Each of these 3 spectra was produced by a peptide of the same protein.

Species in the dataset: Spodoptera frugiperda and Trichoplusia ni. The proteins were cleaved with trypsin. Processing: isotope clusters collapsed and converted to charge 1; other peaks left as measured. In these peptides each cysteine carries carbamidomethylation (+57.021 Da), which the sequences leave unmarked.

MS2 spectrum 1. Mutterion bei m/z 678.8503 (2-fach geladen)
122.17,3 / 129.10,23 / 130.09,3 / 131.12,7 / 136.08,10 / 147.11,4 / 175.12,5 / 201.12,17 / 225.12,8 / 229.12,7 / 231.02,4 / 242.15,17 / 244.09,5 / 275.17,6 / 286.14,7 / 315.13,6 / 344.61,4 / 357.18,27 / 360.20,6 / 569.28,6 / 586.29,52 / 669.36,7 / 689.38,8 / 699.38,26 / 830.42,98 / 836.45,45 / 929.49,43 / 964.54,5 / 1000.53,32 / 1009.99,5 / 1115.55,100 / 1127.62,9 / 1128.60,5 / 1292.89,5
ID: LQDAVMLPENAR 99%
Ion assignments:
122.17,3 ? / 129.10,23 ? / 130.09,3 ? / 131.12,7 ? / 136.08,10 ? / 147.11,4 ? / 175.12,5 y1 / 201.12,17 ? / 225.12,8 b2-NH3 / 229.12,7 ? / 231.02,4 ? / 242.15,17 b2 / 244.09,5 int QD / 275.17,6 ? / 286.14,7 int DAV / 315.13,6 int QDA / 344.61,4 ? / 357.18,27 b3 / 360.20,6 y3 / 569.28,6 y5-NH3 / 586.29,52 y5 / 669.36,7 ? / 689.38,8 ? / 699.38,26 y6 / 830.42,98 y7 / 836.45,45 ? / 929.49,43 y8 / 964.54,5 ? / 1000.53,32 y9 / 1009.99,5 ? / 1115.55,100 y10 / 1127.62,9 ? / 1128.60,5 ? / 1292.89,5 ?

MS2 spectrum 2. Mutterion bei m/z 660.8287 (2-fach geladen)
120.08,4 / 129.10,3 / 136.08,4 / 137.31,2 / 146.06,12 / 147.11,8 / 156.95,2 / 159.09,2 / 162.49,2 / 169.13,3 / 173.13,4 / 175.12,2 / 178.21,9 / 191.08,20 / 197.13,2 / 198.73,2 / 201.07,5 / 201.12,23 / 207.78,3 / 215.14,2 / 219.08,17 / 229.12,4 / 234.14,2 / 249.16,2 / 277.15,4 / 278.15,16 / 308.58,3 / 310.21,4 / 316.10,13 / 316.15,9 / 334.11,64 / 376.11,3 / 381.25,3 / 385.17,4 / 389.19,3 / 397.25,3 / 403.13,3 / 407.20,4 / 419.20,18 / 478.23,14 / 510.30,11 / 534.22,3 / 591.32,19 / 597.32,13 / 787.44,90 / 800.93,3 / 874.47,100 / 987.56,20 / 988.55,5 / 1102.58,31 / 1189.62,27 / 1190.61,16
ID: MSDISPVLAEMK 99%
Ion assignments:
120.08,4 ? / 129.10,3 y1-H2O / 136.08,4 ? / 137.31,2 ? / 146.06,12 ? / 147.11,8 y1 / 156.95,2 ? / 159.09,2 ? / 162.49,2 ? / 169.13,3 int PV-CO / 173.13,4 int IS-CO / 175.12,2 ? / 178.21,9 ? / 191.08,20 a2 / 197.13,2 int PV / 198.73,2 ? / 201.07,5 b2-H2O / 201.12,23 int IS / 207.78,3 ? / 215.14,2 ? / 219.08,17 b2 / 229.12,4 int DI / 234.14,2 ? / 249.16,2 ? / 277.15,4 ? / 278.15,16 y2 / 308.58,3 ? / 310.21,4 int PVL / 316.10,13 b3-H2O / 316.15,9 int SDI / 334.11,64 b3 / 376.11,3 ? / 381.25,3 int PVLA / 385.17,4 ? / 389.19,3 y3-H2O / 397.25,3 int ISPV / 403.13,3 ? / 407.20,4 y3 / 419.20,18 ? / 478.23,14 y4 / 510.30,11 int PVLAE / 534.22,3 b5 / 591.32,19 y5 / 597.32,13 ? / 787.44,90 y7 / 800.93,3 ? / 874.47,100 y8 / 987.56,20 y9 / 988.55,5 ? / 1102.58,31 y10 / 1189.62,27 y11 / 1190.61,16 ?

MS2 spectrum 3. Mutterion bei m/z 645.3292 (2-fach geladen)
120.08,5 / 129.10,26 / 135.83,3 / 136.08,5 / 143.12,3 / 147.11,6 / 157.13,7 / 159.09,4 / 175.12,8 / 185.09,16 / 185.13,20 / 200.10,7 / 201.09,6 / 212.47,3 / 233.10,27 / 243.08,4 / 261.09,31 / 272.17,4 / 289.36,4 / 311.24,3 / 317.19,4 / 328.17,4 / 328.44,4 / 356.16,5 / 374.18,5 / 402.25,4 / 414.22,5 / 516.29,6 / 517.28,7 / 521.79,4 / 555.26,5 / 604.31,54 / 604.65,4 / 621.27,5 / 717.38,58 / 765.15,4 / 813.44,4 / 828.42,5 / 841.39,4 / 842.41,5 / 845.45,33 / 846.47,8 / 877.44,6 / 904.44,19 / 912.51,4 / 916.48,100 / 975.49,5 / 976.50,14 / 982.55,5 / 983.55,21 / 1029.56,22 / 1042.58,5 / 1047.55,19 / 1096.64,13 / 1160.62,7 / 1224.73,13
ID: EMIAQLSAEAAR 99%
Ion assignments:
120.08,5 ? / 129.10,26 ? / 135.83,3 ? / 136.08,5 ? / 143.12,3 ? / 147.11,6 ? / 157.13,7 int IA-CO / 159.09,4 ? / 175.12,8 y1 / 185.09,16 ? / 185.13,20 int IA / 200.10,7 int AQ / 201.09,6 int AE / 212.47,3 ? / 233.10,27 a2 / 243.08,4 b2-H2O / 261.09,31 b2 / 272.17,4 ? / 289.36,4 ? / 311.24,3 ? / 317.19,4 y3 / 328.17,4 ? / 328.44,4 ? / 356.16,5 b3-H2O / 374.18,5 b3 / 402.25,4 ? / 414.22,5 y8-H2O^2 / 516.29,6 ? / 517.28,7 ? / 521.79,4 ? / 555.26,5 b5-H2O / 604.31,54 y6 / 604.65,4 ? / 621.27,5 ? / 717.38,58 y7 / 765.15,4 ? / 813.44,4 ? / 828.42,5 y8-NH3 / 841.39,4 ? / 842.41,5 ? / 845.45,33 y8 / 846.47,8 ? / 877.44,6 ? / 904.44,19 ? / 912.51,4 ? / 916.48,100 y9 / 975.49,5 ? / 976.50,14 ? / 982.55,5 ? / 983.55,21 ? / 1029.56,22 y10 / 1042.58,5 ? / 1047.55,19 ? / 1096.64,13 ? / 1160.62,7 y11 / 1224.73,13 ?

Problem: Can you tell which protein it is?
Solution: non-specific serine/threonine protein kinase (LOC113498229, A0A7E5W023, Trichoplusia ni).